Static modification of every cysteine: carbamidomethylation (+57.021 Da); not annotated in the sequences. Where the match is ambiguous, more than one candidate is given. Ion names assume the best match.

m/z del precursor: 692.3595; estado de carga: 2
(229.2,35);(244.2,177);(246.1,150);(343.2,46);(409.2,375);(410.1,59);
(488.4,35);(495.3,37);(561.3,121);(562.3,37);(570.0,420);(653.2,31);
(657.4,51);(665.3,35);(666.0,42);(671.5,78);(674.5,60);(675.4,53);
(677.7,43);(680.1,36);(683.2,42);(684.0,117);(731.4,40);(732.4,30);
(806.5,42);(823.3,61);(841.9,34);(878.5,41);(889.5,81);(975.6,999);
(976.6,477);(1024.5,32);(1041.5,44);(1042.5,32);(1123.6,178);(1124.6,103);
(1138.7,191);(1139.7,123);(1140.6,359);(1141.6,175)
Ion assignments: 229.2 b2-NH3 | 244.2 y2 | 246.1 b2 | 343.2 y3 | 409.2 b3 | 410.1 b3 iso1 | 488.4 y9(2+) | 561.3 y5 | 562.3 y5 iso1 | 570.0 y10(2+) | 653.2 b5 | 657.4 y6-NH3 | 674.5 y6 | 731.4 y7 | 806.5 b7-NH3 | 823.3 b7 | 878.5 y8 | 975.6 y9 | 976.6 y9 iso1 | 1024.5 b9-NH3 | 1041.5 b9 | 1042.5 b9 iso1 | 1123.6 b10-NH3 | 1124.6 b10-NH3 iso1 | 1138.7 y10 | 1139.7 y10 iso1 | 1140.6 b10 | 1141.6 b10 iso1
Interpretation: MNYPFGLFAVPK - 99%
Modifications: none
Formula: C68H98N14O15S
Calculated monoisotopic mass: 1382.7057 Da
Precursor mass error: -0.9 ppm
Share of listed intensity explained: 88%

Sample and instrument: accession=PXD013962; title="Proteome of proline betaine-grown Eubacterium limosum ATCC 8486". Material from Eubacterium limosum was analysed. Sample conditions: strain: ATCC 8486; material: cells; medium: defined medium with 50 mM proline betaine; treatment: growth substrate proline betaine. Digestion enzyme: trypsin. The experiment used Orbitrap Fusion as its mass spectrometer. MS2 resolution: low (0.5 m/z tolerance).